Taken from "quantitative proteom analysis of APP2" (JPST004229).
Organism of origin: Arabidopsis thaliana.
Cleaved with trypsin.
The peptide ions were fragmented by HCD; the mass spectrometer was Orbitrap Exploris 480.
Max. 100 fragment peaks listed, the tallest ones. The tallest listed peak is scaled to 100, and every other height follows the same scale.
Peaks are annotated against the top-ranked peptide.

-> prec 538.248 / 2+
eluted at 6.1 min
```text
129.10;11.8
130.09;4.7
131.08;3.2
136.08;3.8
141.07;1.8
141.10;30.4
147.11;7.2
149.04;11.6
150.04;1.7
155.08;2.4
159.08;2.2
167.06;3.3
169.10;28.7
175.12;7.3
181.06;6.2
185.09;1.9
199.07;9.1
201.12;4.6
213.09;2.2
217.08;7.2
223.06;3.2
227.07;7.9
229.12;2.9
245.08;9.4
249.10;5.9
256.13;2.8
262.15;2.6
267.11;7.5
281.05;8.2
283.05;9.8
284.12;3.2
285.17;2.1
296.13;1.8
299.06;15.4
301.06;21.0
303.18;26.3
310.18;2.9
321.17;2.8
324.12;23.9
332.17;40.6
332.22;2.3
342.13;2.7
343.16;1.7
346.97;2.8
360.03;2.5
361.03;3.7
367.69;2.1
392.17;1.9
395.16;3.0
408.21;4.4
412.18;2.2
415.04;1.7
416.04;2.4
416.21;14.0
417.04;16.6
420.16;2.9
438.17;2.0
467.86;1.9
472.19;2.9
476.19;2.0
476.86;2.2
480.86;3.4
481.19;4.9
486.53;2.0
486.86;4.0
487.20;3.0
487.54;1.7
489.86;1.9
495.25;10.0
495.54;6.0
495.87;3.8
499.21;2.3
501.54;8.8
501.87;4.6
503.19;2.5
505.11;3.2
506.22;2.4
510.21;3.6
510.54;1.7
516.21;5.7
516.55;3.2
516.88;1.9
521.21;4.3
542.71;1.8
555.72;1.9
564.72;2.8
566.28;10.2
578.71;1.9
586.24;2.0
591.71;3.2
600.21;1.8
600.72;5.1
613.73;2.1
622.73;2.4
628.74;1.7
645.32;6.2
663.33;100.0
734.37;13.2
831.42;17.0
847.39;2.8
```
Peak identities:
m/z 147.11: y1 +K
m/z 321.17: y3 +SS
m/z 408.21: y4 +S
m/z 495.25: y5 +S
m/z 566.28: y6 +A
m/z 663.33: y7 +P
m/z 332.17: y7++
m/z 734.37: y8 +A
m/z 367.69: y8++
m/z 831.42: y9 +P
m/z 416.21: y9++
m/z 245.08: b2 +ED
m/z 342.13: b3 +P
m/z 129.10: y1-H2O
m/z 130.09: y1-NH3
m/z 645.32: y7-H2O
m/z 227.07: b2-H2O
m/z 324.12: b3-H2O
m/z 395.16: b4-H2O
m/z 217.08: a2
m/z 131.08: AS-CO internal
m/z 141.07: AS-H2O internal
m/z 141.10: PA-CO internal
m/z 159.08: AS internal
m/z 169.10: PA internal
m/z 185.09: DP-CO internal
m/z 213.09: DP internal
m/z 256.13: PAS internal
m/z 284.12: DPA internal
m/z 343.16: PASS internal
Top candidate: EDPAPASSSSK (prob. 0.99)
Elemental formula: C43H70N12O20; Calculated monoisotopic mass: 1074.4829 Da; Explained intensity: 55%; Cleavages seen: 8 of 10; Observed mass: 1074.481 Da; Termini: one end was not made by the enzyme